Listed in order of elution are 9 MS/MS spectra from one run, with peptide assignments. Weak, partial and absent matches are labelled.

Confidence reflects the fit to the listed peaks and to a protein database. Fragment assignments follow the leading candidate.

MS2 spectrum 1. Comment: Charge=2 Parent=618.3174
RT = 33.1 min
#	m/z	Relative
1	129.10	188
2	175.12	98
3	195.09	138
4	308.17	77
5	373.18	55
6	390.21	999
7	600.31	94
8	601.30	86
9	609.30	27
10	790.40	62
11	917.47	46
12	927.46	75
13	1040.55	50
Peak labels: {"175.12": "y1", "195.09": "b2", "308.17": "b3", "609.30": "precursor-NH3++", "790.40": "y7", "927.46": "y8", "1040.55": "y9"}
Top hit: GHLHSQDTLAR with an M+1 precursor, probability 90%
Modifications: none | Protein's organism: Pseudomonas putida

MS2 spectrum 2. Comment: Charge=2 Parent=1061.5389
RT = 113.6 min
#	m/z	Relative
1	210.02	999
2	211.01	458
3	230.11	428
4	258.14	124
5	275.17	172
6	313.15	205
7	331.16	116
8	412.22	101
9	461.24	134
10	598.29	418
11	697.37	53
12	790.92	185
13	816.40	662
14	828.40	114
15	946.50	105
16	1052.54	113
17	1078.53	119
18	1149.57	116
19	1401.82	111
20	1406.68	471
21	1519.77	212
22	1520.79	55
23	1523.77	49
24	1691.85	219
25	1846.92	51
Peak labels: {"230.11": "b2", "258.14": "y2-NH3", "275.17": "y2", "313.15": "b3-H2O", "331.16": "b3", "412.22": "b4-H2O", "461.24": "y4", "598.29": "y5", "697.37": "y6", "828.40": "y7", "946.50": "y17++", "1052.54": "precursor-NH3++", "1078.53": "y9", "1149.57": "y10", "1406.68": "y12", "1519.77": "y13", "1523.77": "b14", "1691.85": "y15", "1846.92": "b17"}
Top hit: TQTVTAIEQAHLMVHADQK with an M+1 precursor, probability 99%
Modifications: none | Protein's organism: Pseudomonas putida

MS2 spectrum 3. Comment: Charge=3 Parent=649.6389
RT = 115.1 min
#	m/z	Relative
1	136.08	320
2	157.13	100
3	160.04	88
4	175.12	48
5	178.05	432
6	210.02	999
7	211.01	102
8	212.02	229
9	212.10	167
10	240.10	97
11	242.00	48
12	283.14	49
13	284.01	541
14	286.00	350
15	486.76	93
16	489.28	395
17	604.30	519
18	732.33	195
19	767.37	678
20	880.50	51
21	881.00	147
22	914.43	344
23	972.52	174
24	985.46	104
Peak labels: {"136.08": "immonium Y", "175.12": "y1", "212.10": "int NP", "240.10": "b2-H2O", "489.28": "y4", "604.30": "y5", "732.33": "b6-H2O", "767.37": "y6", "914.43": "y7", "985.46": "y8"}
Top hit: EQYKSNPNAFYDSLNR with an M+1 precursor, probability 90%
Modifications: none | Protein's organism: Pseudomonas putida

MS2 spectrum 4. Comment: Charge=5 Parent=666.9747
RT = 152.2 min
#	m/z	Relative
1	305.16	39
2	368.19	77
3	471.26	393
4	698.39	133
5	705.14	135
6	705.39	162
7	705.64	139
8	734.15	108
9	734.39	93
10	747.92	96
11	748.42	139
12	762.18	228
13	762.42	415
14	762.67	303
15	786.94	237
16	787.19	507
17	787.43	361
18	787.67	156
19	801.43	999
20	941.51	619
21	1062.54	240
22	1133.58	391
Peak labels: {"471.26": "y8++", "698.39": "y13++", "747.92": "y14++", "748.42": "y14++ isotope", "941.51": "y8"}
Top hit: ALVIDIRPAKEYSAGHIVGAVNIPQDKLANR with an M+2 precursor, probability 60%

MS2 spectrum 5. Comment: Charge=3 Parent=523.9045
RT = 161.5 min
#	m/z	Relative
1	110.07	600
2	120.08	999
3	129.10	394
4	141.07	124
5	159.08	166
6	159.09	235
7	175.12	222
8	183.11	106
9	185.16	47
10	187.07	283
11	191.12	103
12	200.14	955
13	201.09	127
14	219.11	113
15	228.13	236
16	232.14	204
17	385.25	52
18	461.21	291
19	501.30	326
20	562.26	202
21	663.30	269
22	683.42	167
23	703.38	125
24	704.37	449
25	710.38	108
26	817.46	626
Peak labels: {"120.08": "immonium F", "159.08": "a2", "159.09": "immonium W", "175.12": "y1", "187.07": "b2", "232.14": "y2", "461.21": "y5", "562.26": "y6", "663.30": "y7"}
Top hit: ADFDAWSITTGGDGR with an M+1 precursor, probability 90%
Modifications: none | Protein's organism: Pseudomonas putida

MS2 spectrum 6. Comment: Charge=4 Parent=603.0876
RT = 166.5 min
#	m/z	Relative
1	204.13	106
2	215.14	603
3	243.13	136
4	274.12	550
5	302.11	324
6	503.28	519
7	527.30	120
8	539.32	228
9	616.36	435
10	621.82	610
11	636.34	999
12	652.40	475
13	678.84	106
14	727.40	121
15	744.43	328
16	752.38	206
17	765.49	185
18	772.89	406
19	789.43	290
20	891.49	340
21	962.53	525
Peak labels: {"527.30": "y4", "539.32": "b6", "636.34": "y11++", "652.40": "b7", "765.49": "b8", "772.89": "y14++", "789.43": "y6"}
Top hit: TPGLAVILVGTDPASQVYVSHKR with an M+1 precursor, probability 90%
Modifications: none | Protein's organism: Pseudomonas putida

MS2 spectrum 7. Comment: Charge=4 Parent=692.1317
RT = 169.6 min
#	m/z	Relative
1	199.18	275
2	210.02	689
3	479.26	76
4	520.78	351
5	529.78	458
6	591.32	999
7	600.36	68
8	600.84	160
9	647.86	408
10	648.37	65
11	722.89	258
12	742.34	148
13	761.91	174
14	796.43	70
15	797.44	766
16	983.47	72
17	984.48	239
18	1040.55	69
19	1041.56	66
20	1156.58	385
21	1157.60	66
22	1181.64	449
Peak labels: {"479.26": "b8++", "520.78": "b9-H2O++", "529.78": "b9++", "591.32": "y11++", "600.36": "b5", "647.86": "y12++", "761.91": "y14++", "797.44": "y15++", "1040.55": "b9-H2O", "1181.64": "y11"}
Top hit: HLHVILEDTIAEVLPGHGLQTSTRK with an M+1 precursor, probability 90%
Modifications: none | Protein's organism: Pseudomonas putida

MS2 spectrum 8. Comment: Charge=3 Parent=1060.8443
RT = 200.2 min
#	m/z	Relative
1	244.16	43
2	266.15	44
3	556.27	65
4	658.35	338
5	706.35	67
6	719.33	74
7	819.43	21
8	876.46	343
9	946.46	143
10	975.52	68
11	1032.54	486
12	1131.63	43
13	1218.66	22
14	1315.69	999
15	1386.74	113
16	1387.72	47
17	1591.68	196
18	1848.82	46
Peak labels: {"244.16": "y2", "556.27": "b6", "706.35": "y7", "719.33": "b7", "819.43": "y8", "876.46": "y9", "946.46": "b9", "1591.68": "b15"}
Top hit: AGVEAQYNIDQGDTEWAPSVGIGLNFGGSPK with an M+3 precursor, probability 90%
Modifications: none | Protein's organism: Pseudomonas putida

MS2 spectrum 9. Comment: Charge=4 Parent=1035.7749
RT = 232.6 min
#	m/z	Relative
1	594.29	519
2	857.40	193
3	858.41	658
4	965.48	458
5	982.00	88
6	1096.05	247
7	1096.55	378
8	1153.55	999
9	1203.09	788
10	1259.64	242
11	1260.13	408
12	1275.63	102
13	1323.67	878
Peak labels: {"594.29": "int PGNPLD", "965.48": "b9", "1096.05": "y20++", "1096.55": "y31+++", "1153.55": "y21++", "1203.09": "y22++", "1259.64": "y23++", "1275.63": "y12", "1323.67": "y25++"}
Top hit: GWKPGNPLDPQTTVGALVDTQQMNTVLSYIEAGHKDGAK with an M+3 precursor, probability 60%

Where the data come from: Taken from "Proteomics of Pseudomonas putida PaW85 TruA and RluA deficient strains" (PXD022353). Origin (species): Pseudomonas putida KT2440. Conditions of this sample: strain: PaW85 (KT2440 isogenic); material: whole cells; genotype: rluA deletion; medium: M9 glucose + casamino acids; time: mid-log phase. Enzyme used for proteolysis: trypsin. For these measurements the instrument was LTQ Orbitrap XL.